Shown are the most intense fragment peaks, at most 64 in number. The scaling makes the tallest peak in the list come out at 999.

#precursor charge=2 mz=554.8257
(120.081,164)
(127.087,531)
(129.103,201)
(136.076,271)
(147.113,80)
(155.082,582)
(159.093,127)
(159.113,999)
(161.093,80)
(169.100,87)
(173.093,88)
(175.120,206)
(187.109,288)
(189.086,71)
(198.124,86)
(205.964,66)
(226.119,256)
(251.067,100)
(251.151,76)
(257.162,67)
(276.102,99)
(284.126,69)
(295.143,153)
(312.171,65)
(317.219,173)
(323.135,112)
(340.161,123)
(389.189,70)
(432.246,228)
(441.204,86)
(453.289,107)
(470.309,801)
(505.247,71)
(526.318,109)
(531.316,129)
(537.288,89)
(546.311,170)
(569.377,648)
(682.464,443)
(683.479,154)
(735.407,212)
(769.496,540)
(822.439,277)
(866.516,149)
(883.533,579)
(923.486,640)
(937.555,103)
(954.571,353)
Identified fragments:
y1 +R: 175.120
y4 +PVV: 470.309
y5 +V: 569.377
y6 +I: 682.464
y7 +S: 769.496
y8 +N: 883.533
y9 +A: 954.571
y10++ +P: 526.318
b2 +GP: 155.082
b3 +A: 226.119
b4 +N: 340.161
y2-NH3: 257.162
y4-NH3: 453.289
y8-NH3: 866.516
y9-NH3: 937.555
b4-NH3: 323.135
a2: 127.087
a3: 198.124
prec-NH3++: 546.311
Peptide call: GPANSIVPVVR
Confidence in the match: very strong, 99%
Modified residues: none | Error: -2.9 ppm | Share of listed intensity explained: 53% | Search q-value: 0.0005 | Protein's organism: Aspergillus oryzae | Precursor neutral mass: 1107.637 Da | Specificity: one end was not made by the enzyme

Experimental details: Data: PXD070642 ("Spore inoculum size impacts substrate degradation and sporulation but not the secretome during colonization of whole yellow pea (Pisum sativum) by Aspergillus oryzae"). Species listed for the study: Lathyrus oleraceus and Aspergillus oryzae RIB40. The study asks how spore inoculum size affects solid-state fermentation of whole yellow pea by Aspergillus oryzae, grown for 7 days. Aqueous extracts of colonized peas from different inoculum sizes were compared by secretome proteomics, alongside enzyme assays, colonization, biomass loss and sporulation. Peptides were produced with trypsin as the protease. Data were collected on Orbitrap Exploris 480.